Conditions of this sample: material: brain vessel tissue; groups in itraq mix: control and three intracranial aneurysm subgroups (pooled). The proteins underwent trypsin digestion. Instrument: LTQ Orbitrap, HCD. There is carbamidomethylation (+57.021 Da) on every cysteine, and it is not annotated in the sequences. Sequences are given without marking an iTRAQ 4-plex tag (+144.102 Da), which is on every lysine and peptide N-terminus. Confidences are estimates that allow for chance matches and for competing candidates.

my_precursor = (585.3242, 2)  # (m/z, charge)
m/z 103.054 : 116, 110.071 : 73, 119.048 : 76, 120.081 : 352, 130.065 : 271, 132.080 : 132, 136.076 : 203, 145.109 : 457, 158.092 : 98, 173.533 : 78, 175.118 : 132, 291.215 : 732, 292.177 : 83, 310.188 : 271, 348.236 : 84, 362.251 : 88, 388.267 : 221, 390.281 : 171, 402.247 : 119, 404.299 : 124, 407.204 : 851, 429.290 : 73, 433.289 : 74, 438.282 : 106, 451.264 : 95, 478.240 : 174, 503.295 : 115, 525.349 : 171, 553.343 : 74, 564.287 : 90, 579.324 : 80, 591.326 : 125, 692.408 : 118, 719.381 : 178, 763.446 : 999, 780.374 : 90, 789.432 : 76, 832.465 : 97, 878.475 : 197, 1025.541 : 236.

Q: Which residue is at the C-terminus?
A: That is arginine (R).

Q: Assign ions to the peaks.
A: 175.118 y1 | 451.264 y3 | 579.324 y4 | 692.408 y5 | 763.446 y6 | 878.475 y7 | 292.177 b1 | 407.204 b2 | 478.240 b3 | 591.326 b4 | 719.381 b5 | 158.092 y1-NH3 | 120.081 imm(F) | 136.076 imm(Y) | 145.109 intact tag

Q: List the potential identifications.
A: FN(+0.98)ALQYLR
Certainty: 0.99

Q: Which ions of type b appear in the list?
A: b1, b2, b3, b4 and b5.

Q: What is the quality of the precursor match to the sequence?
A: Theory gives m/z 585.3254; the error is then -2.0 ppm.

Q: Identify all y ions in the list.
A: y1, y3, y4, y5, y6 and y7.